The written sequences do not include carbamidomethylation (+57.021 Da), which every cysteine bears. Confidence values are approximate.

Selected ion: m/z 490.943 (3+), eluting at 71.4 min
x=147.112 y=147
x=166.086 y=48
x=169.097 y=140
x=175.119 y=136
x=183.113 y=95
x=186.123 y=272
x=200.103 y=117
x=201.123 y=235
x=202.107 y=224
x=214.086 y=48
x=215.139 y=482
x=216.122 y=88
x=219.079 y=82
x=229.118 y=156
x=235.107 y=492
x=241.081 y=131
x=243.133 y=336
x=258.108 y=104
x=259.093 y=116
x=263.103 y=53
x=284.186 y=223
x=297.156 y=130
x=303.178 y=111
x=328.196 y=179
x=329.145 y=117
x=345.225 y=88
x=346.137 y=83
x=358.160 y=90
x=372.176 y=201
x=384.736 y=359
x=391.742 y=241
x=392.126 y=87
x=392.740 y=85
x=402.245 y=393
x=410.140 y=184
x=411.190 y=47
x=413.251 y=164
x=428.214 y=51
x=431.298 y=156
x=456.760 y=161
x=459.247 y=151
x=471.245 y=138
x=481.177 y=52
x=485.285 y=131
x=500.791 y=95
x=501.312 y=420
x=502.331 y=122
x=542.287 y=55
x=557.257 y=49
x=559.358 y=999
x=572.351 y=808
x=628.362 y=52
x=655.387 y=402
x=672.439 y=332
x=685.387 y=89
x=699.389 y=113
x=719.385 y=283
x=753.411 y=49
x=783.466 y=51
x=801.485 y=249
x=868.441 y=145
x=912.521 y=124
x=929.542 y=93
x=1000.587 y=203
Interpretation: LEEVAQELGQKVK
Confidence in the match: 0.99
Modified residues: none
Chemical formula: C64H111N17O22
Monoisotopic mass: 1469.8090 Da
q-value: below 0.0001
Source protein: Thioredoxin (AZI85_13715, A0A150WUQ9)
Residues: 43-55
Organism: Bdellovibrio bacteriovorus
Precursor neutral mass: 1469.807 Da
Order not shown by the fragments: L1-E2, Q10-V12
Marked peaks: y1 147.112, a2 215.139, b2 243.133, AQE internal 329.145, EEV internal 358.160, b3 372.176, y7-NH3²⁺ 392.740, GQKV internal 413.251, EVAQ internal 428.214, y8-NH3²⁺ 456.760, b4 471.245, y9²⁺ 500.791, y4 502.331, b5 542.287, y5 559.358, y6 672.439, y7-H2O 783.466, y7 801.485, y8-NH3 912.521, y8 929.542, y9 1000.587
Looks chimeric with: DFM[Oxidation]AVVQR/2 at m/z 491.25, with y1 175.119, b2 263.103, y2 303.178, y3 402.245, b3 410.140, b4 481.177, y4 501.312, y5 572.351, y6 719.385

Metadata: Recorded for this sample: organism: Bdellovibrio bacteriovorus; material: cells; extract: whole cell extract; method: Q Exactive, HCD, 120 min gradient. Protease used: trypsin. Ions fragmented via HCD.